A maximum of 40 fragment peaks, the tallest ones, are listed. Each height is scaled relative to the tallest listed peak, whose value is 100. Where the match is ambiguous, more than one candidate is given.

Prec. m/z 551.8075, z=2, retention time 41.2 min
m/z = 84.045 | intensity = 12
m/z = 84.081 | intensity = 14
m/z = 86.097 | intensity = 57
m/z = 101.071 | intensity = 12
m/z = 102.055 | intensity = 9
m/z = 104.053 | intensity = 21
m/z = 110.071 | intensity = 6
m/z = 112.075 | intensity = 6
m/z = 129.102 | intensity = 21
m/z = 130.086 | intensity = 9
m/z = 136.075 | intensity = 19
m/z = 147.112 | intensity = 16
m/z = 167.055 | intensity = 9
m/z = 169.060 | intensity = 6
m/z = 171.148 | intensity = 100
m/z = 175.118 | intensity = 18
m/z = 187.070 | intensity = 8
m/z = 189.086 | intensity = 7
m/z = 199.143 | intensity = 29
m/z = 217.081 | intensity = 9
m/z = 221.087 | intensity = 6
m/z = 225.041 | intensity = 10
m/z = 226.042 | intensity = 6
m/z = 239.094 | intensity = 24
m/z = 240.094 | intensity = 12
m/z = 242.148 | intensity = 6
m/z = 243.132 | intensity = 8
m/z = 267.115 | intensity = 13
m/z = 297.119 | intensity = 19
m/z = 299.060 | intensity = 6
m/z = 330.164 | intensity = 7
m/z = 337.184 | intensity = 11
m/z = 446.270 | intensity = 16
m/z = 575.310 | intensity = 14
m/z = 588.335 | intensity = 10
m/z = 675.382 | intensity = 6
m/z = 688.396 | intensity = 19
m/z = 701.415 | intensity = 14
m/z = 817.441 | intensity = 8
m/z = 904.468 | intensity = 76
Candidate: VVSELELASR [0.99]
Modifications: none
Precursor error: -2.3 ppm
Intensity explained: 57%
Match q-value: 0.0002
Protein match: UDP-N-acetylmuramoylalanine--D-glutamate ligase (murD, A0A0K2G7V7)
Residues: 101-110
Labelled peaks:
m/z = 84.045 | intensity = 12 | assignment = immonium E-H2O
m/z = 84.081 | intensity = 14 | assignment = none
m/z = 86.097 | intensity = 57 | assignment = immonium L/I
m/z = 101.071 | intensity = 12 | assignment = none
m/z = 102.055 | intensity = 9 | assignment = immonium E
m/z = 104.053 | intensity = 21 | assignment = none
m/z = 110.071 | intensity = 6 | assignment = none
m/z = 112.075 | intensity = 6 | assignment = none
m/z = 129.102 | intensity = 21 | assignment = none
m/z = 130.086 | intensity = 9 | assignment = none
m/z = 136.075 | intensity = 19 | assignment = none
m/z = 147.112 | intensity = 16 | assignment = none
m/z = 167.055 | intensity = 9 | assignment = none
m/z = 169.060 | intensity = 6 | assignment = none
m/z = 171.148 | intensity = 100 | assignment = a2
m/z = 175.118 | intensity = 18 | assignment = y1
m/z = 187.070 | intensity = 8 | assignment = none
m/z = 189.086 | intensity = 7 | assignment = int(SE-CO)
m/z = 199.143 | intensity = 29 | assignment = b2
m/z = 217.081 | intensity = 9 | assignment = int(SE)
m/z = 221.087 | intensity = 6 | assignment = none
m/z = 225.041 | intensity = 10 | assignment = none
m/z = 226.042 | intensity = 6 | assignment = none
m/z = 239.094 | intensity = 24 | assignment = none
m/z = 240.094 | intensity = 12 | assignment = none
m/z = 242.148 | intensity = 6 | assignment = none
m/z = 243.132 | intensity = 8 | assignment = int(EL)
m/z = 267.115 | intensity = 13 | assignment = none
m/z = 297.119 | intensity = 19 | assignment = none
m/z = 299.060 | intensity = 6 | assignment = none
m/z = 330.164 | intensity = 7 | assignment = int(SEL)
m/z = 337.184 | intensity = 11 | assignment = none
m/z = 446.270 | intensity = 16 | assignment = y4
m/z = 575.310 | intensity = 14 | assignment = y5
m/z = 588.335 | intensity = 10 | assignment = none
m/z = 675.382 | intensity = 6 | assignment = none
m/z = 688.396 | intensity = 19 | assignment = y6
m/z = 701.415 | intensity = 14 | assignment = none
m/z = 817.441 | intensity = 8 | assignment = y7
m/z = 904.468 | intensity = 76 | assignment = y8

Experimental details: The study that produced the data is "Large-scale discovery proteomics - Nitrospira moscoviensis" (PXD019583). This sample is of Nitrospira moscoviensis origin. Experimental condition: run type: fraction series; strain: M-1; genome: NZ_CP011801.1; material: cells; medium: NOB mineral salts medium with nitrite; setting: membrane bioreactor, steady state; extract: soluble protein fraction, high pH reversed-phase fractionated; fraction: high pH fraction 3. Protein cleavage by trypsin. Instrument used: Q Exactive.